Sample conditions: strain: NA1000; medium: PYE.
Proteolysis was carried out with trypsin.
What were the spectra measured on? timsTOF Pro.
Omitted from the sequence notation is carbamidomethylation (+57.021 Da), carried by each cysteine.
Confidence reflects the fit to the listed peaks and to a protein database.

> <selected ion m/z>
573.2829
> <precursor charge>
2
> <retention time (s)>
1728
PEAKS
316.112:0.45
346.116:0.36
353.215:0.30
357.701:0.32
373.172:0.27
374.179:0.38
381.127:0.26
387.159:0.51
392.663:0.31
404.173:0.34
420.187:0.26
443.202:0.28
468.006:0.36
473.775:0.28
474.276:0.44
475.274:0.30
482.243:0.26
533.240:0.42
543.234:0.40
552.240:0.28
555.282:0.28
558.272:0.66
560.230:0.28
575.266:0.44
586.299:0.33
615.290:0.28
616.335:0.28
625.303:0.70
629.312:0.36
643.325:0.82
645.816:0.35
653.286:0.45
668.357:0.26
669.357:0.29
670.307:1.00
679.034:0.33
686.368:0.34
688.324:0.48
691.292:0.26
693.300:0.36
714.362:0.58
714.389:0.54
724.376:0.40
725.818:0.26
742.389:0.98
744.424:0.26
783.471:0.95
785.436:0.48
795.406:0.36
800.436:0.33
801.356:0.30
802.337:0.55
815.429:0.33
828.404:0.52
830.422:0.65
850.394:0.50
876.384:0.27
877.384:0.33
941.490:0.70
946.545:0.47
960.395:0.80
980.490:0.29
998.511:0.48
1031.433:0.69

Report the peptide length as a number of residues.
The peptide is 12 residues long.

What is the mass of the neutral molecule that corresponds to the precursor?
The calculation (m/z − 1.00728) × 2 returns 1144.551 Da.

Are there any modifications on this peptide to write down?
None to report.

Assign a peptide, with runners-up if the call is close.
LGVGMQGVAQGE
Probability: 0.99

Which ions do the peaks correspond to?
316.112 [y3-17] | 404.173 [y4] | 543.234 [y6-17] | 586.299 [b6] | 625.303 [b7-18] | 643.325 [b7] | 670.307 [y7-18] | 688.324 [y7] | 724.376 [b8-18] | 742.389 [b8] | 795.406 [b9-18] | 801.356 [y8-18] | 802.337 [y8-17] | 876.384 [y9] | 941.490 [b10] | 980.490 [b11-18] | 998.511 [b11]

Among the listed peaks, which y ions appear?
y4, y7 and y9.